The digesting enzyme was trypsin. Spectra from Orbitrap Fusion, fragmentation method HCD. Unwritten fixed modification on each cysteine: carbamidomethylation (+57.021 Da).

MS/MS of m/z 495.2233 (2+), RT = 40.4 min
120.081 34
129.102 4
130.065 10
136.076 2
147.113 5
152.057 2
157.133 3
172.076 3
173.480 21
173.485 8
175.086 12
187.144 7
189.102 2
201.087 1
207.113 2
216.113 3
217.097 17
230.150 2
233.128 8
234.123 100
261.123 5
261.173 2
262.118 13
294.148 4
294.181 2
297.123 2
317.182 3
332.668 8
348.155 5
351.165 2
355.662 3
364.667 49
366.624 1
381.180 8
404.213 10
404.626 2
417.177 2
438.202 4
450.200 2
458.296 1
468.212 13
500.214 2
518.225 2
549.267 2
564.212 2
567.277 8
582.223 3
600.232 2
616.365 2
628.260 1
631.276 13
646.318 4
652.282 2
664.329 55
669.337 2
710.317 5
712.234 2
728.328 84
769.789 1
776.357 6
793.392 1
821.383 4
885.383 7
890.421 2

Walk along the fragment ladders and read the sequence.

Precursor m/z = 495.2233, charge = 2+, neutral mass = 988.432 Da.

y ladder, read from the C-terminal end, beginning with water plus a proton (19.018):
y1 147.113: +128.095 = K
y2 294.148: +147.035 = M(+15.99)
y3 381.180: +87.032 = S
y4 468.212: +87.032 = S
y5 631.276: +163.064 = Y
y6 728.328: +97.052 = P
From the last y ion to the whole peptide (MH+): 261.11 = a gap that could be F + N

Putting the steps together: [261.11 Da]PYSSM(ox)K. This is not a full sequence.

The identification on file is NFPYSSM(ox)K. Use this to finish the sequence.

261.11 = NF (calculated 261.111)
Peptide mass: 988.432 Da (calculated).

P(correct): 0.99
Fragment ions:
ion	m/z
imm F	120.081
y1-H2O	129.102
imm Y	136.076
y1	147.113
y2-CH4SO	230.150
internal PY-CO	233.128
a2	234.123
internal PY	261.123
b2	262.118
y2	294.148
y3-CH4SO	317.182
y6-CH4SO²⁺	332.668
internal PYS	348.155
y6-H2O²⁺	355.662
y6²⁺	364.667
y3	381.180
y4-CH4SO	404.213
y7²⁺	438.202
y4-H2O	450.200
y4	468.212
y5-CH4SO	567.277
internal PYSSM(ox)	582.223
y5	631.276
y6-CH4SO	664.329
y6-H2O	710.317
y6	728.328